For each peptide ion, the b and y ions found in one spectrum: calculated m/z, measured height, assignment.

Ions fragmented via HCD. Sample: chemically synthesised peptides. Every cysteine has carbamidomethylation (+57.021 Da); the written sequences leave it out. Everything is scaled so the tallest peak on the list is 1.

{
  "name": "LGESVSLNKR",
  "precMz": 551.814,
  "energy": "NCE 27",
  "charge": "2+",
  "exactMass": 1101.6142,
  "mz_array": [171.113,175.119,300.155,303.214,309.190,358.724,387.187,402.240,417.257,466.762,486.256,495.272,530.341,617.373,716.441,803.473,932.516,989.537],
  "intensity_array": [0.180,0.150,0.170,0.040,0.010,0.040,0.130,0.280,0.090,0.370,0.110,0.670,0.140,1.000,0.270,0.400,0.090,0.160],
  "assignment": ["b2","y1","b3","y2","y5++","y6++","b4","y7++","y3","y8++","b5","y9++","y4","y5","y6","y7","y8","y9"]
}

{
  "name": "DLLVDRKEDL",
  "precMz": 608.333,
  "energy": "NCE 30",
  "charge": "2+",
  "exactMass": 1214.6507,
  "mz_array": [132.102,229.118,247.129,342.202,376.171,437.735,441.271,485.272,494.277,504.266,542.785,550.819,556.298,660.367,712.399,775.394,840.494,874.463,969.536,987.547,1084.563],
  "intensity_array": [0.050,1.000,0.090,0.450,0.020,0.240,0.050,0.300,0.820,0.040,0.460,0.330,0.030,0.210,0.030,0.490,0.100,0.800,0.080,0.440,0.010],
  "assignment": ["y1","b2","y2","b3","y3","y7++","b4","b8++","y8++","y4","b9++","y9++","b5","y5","b6","y6","b7","y7","b8","y8","b9"]
}

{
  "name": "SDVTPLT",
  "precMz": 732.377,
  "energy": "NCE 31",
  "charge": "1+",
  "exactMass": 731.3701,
  "mz_array": [203.066,233.150,302.135,330.202,403.182,431.250,500.235,613.319],
  "intensity_array": [0.070,0.120,0.230,1.000,0.300,0.210,0.070,0.050],
  "assignment": ["b2","y2","b3","y3","b4","y4","b5","b6"]
}

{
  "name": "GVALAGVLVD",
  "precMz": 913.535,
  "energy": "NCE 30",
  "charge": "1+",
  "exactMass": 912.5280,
  "mz_array": [157.097,228.134,233.113,341.218,346.197,412.255,469.277,568.345,681.429,780.498],
  "intensity_array": [0.080,0.800,0.130,0.800,0.100,0.510,0.890,1.000,0.490,0.050],
  "assignment": ["b2","b3","y2","b4","y3","b5","b6","b7","b8","b9"]
}

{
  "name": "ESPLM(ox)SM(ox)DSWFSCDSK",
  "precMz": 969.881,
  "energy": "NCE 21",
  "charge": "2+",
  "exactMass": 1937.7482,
  "mz_array": [234.145,349.172,509.202,574.254,596.234,743.303,756.776,861.844,929.382,1016.414,1131.441,1365.509,1512.544],
  "intensity_array": [0.048,0.048,0.048,0.048,0.190,0.143,0.071,1.000,0.095,0.048,0.048,0.095,0.024],
  "assignment": ["y2","y3","y4","b5","y5","y6","y12++","y14++","y7","y8","y9","y11","y12"]
}

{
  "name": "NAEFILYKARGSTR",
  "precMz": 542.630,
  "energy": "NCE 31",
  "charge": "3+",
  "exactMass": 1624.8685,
  "mz_array": [175.119,186.087,315.130,324.183,388.230,462.198,469.762,526.304,575.282,582.846,647.358,656.380,720.902,756.420],
  "intensity_array": [0.020,0.270,0.160,0.020,0.030,0.040,0.160,0.420,0.010,0.440,0.020,0.980,1.000,0.170],
  "assignment": ["y1","b2","b3","y6++","y7++","b4","y8++","y9++","b5","y10++","y6","y11++","y12++","y13++"]
}

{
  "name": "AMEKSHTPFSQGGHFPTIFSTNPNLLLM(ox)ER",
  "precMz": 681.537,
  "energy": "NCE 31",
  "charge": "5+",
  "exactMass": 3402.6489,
  "mz_array": [175.119,203.085,304.162,393.184,451.197,499.230,501.276,515.245,547.254,558.298,564.281,614.286,622.790,651.301,651.981,677.365,684.313,701.004,730.014,748.341,785.361,790.449,821.875,904.492,907.455,920.925,947.466,977.467,1001.545,1029.482,1051.002,1094.518,1145.042,1495.675],
  "intensity_array": [0.190,0.080,0.050,0.090,0.270,0.040,0.500,0.040,0.040,0.030,1.000,0.260,0.040,0.040,0.110,0.760,0.070,0.150,0.060,0.210,0.260,0.370,0.300,0.220,0.040,0.260,0.040,0.530,0.230,0.060,0.180,0.060,0.040,0.040],
  "assignment": ["y1","b2","y2","b7++","y3","b14+++","y8++","b9++","b5","y9++","y4","b17+++","b11++","b12++","b18+++","y5","b6","b19+++","b20+++","b14++","b7","y6","b15++","y7","y24+++","b17++","b26+++","b18++","y8","b9","b19++","b20++","b21++","b14"]
}

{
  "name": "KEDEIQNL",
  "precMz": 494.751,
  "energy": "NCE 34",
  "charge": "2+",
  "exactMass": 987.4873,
  "mz_array": [132.102,246.145,251.611,258.145,308.153,372.182,373.172,374.203,429.204,502.214,615.298,743.357,857.400],
  "intensity_array": [0.710,0.630,0.020,0.200,0.040,0.070,0.300,0.050,0.040,0.920,1.000,0.330,0.160],
  "assignment": ["y1","y2","b4++","b2","b5++","b6++","b3","y3","b7++","b4","b5","b6","b7"]
}

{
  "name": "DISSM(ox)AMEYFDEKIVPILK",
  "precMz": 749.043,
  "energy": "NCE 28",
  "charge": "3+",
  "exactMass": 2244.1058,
  "mz_array": [147.113,229.118,260.197,316.150,470.334,569.402,601.363,682.486,682.895,747.416,810.581,812.936,848.455,921.973,939.624,965.489,1009.005,1054.651,1201.719,1364.782],
  "intensity_array": [0.070,0.423,0.099,0.113,0.423,0.070,0.056,0.056,0.070,0.155,0.028,0.113,0.183,0.296,0.042,0.310,1.000,0.056,0.070,0.056],
  "assignment": ["y1","b2","y2","b3","y4","y5","y10++","y6","y11++","y12++","y7","y13++","y14++","y15++","y8","y16++","y17++","y9","y10","y11"]
}

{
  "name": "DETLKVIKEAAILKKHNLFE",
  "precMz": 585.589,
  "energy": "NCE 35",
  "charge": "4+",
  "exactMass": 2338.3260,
  "mz_array": [148.060,245.077,295.129,346.124,394.208,400.227,408.213,458.256,459.209,514.300,514.798,522.256,528.800,551.994,561.013,564.319,571.340,585.017,587.304,599.838,606.700,606.859,627.716,642.377,644.714,659.315,665.410,682.409,686.372,699.093,706.898,731.432,742.107,770.946,787.410,799.456,827.488,877.022,915.505,941.070,1028.589],
  "intensity_array": [0.950,1.000,0.850,0.300,0.010,0.100,0.020,0.050,0.080,0.120,0.090,0.010,0.080,0.020,0.010,0.050,0.060,0.020,0.040,0.040,0.020,0.070,0.130,0.180,0.050,0.070,0.100,0.130,0.190,0.300,0.190,0.070,0.020,0.140,0.060,0.120,0.070,0.100,0.050,0.060,0.040],
  "assignment": ["y1","b2","y2","b3","y6++","b11+++","y3","y7++","b4","y13+++","y8++","y4","b9++","y14+++","b15+++","b10++","y9++","y15+++","b5","b11++","b16+++","y10++","y16+++","y11++","b17+++","y5","y17+++","b18+++","b6","y18+++","y12++","b19+++","y19+++","y13++","y6","b7","y14++","y15++","y7","y16++","y8"]
}

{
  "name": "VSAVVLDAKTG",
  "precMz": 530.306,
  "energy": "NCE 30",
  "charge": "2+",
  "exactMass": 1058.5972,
  "mz_array": [177.087,187.108,258.145,305.182,352.203,357.213,376.219,401.737,456.282,491.246,604.330,703.398,802.467,873.504,960.536],
  "intensity_array": [0.131,0.344,0.576,0.212,0.030,0.626,0.293,0.020,0.141,0.374,0.737,1.000,0.313,0.354,0.303],
  "assignment": ["y2","b2","b3","y3","y7++","b4","y4","y8++","b5","y5","y6","y7","y8","y9","y10"]
}

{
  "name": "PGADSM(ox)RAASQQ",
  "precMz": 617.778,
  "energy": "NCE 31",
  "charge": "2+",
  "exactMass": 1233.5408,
  "mz_array": [147.076,155.081,226.119,275.135,341.146,362.167,428.178,437.198,544.743,660.342,873.388,894.410,960.420,1009.437,1080.474,1088.479,1137.495],
  "intensity_array": [1.000,0.500,0.365,0.162,0.757,0.203,0.149,0.311,0.878,0.122,0.567,0.406,0.311,0.230,0.189,0.378,0.527],
  "assignment": ["y1","b2","b3","y2","b4","y3","b5","b9++","b11++","y6","b9","y8","b10","y9","y10","b11","y11"]
}

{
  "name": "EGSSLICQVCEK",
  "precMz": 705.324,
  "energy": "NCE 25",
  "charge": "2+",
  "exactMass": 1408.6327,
  "mz_array": [147.113,187.071,274.103,276.155,361.135,412.175,436.186,468.717,474.219,525.260,535.254,568.776,587.304,612.292,663.313,747.334,823.344,936.428,974.461,1049.512,1134.492,1136.544,1223.576,1263.534],
  "intensity_array": [0.060,0.030,0.040,0.060,0.030,0.020,0.270,0.030,0.120,0.040,0.130,0.030,0.060,0.030,0.150,0.020,1.000,0.730,0.030,0.170,0.030,0.100,0.030,0.010],
  "assignment": ["y1","b2","b3","y2","b4","y6++","y3","y7++","b5","y8++","y4","y9++","b6","y10++","y5","b7","y6","y7","b9","y8","b10","y9","y10","b11"]
}

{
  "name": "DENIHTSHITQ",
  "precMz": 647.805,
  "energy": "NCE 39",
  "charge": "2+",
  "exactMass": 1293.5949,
  "mz_array": [147.076,245.077,248.124,359.120,361.208,412.206,467.704,472.204,498.267,524.246,574.770,585.299,609.263,686.347,710.310,797.342,823.406,934.401,1047.485],
  "intensity_array": [0.880,0.910,1.000,0.660,0.020,0.030,0.140,0.090,0.060,0.020,0.010,0.040,0.210,0.040,0.170,0.130,0.080,0.130,0.010],
  "assignment": ["y1","b2","y2","b3","y3","y7++","b8++","b4","y4","b9++","b10++","y5","b5","y6","b6","b7","y7","b8","b9"]
}